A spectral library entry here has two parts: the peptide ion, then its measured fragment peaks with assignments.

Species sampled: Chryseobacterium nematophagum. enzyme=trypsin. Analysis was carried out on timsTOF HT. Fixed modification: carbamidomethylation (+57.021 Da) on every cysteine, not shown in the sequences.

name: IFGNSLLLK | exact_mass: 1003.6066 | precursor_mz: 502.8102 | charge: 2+
#peak_mz | Rel. Int. | Annotation
233.164 | 4 | a2
242.151 | 2 | 
309.163 | 1 | 
314.204 | 2 | 
327.166 | 4 | 
328.174 | 2 | 
330.179 | 1 | 
344.197 | 4 | 
354.179 | 4 | 
372.188 | 5 | GNSL internal
373.279 | 5 | y3
373.286 | 4 | 
430.218 | 1 | 
440.247 | 3 | 
446.276 | 2 | y8^2
446.777 | 3 | 
450.229 | 3 | 
458.283 | 3 | 
467.262 | 2 | 
467.273 | 4 | 
468.251 | 9 | 
474.237 | 3 | 
477.251 | 3 | 
485.273 | 15 | 
485.283 | 2 | 
519.250 | 2 | b5
520.261 | 2 | 
530.230 | 1 | 
543.315 | 1 | 
552.351 | 2 | 
564.344 | 2 | 
570.321 | 2 | 
570.366 | 2 | 
573.404 | 7 | y5
580.342 | 4 | 
580.359 | 2 | 
587.325 | 6 | 
598.359 | 6 | 
614.335 | 4 | b6-18
615.321 | 3 | b6-17
630.313 | 2 | 
631.267 | 1 | 
632.343 | 4 | b6
647.358 | 1 | 
670.418 | 2 | y6-17
682.397 | 2 | 
687.426 | 3 | 
687.446 | 12 | y6
699.410 | 1 | 
717.425 | 4 | 
726.436 | 3 | 
727.418 | 4 | b7-18
728.385 | 4 | 
728.397 | 2 | b7-17
744.432 | 6 | 
744.463 | 100 | y7
744.481 | 6 | 
758.384 | 1 | 
760.385 | 3 | 
775.420 | 4 | 
891.532 | 64 | y8
892.514 | 7 | 
1003.488 | 5 | 
1003.506 | 7 | 
END
How sure: secure

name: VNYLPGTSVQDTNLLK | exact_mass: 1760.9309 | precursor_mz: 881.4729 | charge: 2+
#peak_mz | Rel. Int. | Annotation
332.162 | 2 | 
349.103 | 1 | 
349.186 | 2 | a3
351.103 | 1 | 
377.182 | 32 | b3
391.199 | 4 | NYL internal
419.192 | 2 | 
420.133 | 2 | 
445.242 | 2 | 
462.264 | 2 | 
462.279 | 2 | 
463.270 | 2 | 
473.238 | 2 | b4-17
490.266 | 15 | b4
539.204 | 2 | 
567.195 | 1 | 
587.315 | 1 | b5
588.370 | 1 | y5
596.313 | 1 | 
596.821 | 1 | 
628.343 | 1 | 
638.282 | 1 | 
687.277 | 1 | 
688.267 | 1 | 
691.357 | 2 | 
703.404 | 2 | y6
715.259 | 2 | 
716.280 | 1 | 
733.872 | 2 | 
734.387 | 1 | 
735.372 | 1 | 
757.356 | 1 | 
818.409 | 1 | 
819.403 | 2 | 
831.457 | 3 | y7
872.392 | 2 | 
900.399 | 1 | 
948.494 | 1 | 
1013.487 | 2 | 
1017.556 | 4 | y9
1044.552 | 3 | 
1045.549 | 14 | 
1084.046 | 1 | 
1093.058 | 2 | 
1118.613 | 1 | y10
1175.632 | 5 | y11
1191.625 | 2 | 
1193.613 | 1 | 
1193.626 | 3 | 
1255.650 | 1 | y12-17
1272.682 | 88 | y12
1273.650 | 1 | 
1337.691 | 1 | 
1338.677 | 1 | 
1340.684 | 2 | 
1385.767 | 8 | y13
1410.742 | 2 | 
1467.752 | 1 | 
1468.760 | 2 | 
1741.797 | 2 | 
1742.807 | 5 | 
1743.908 | 2 | 
1760.823 | 100 | 
1760.941 | 6 | 
END
How sure: secure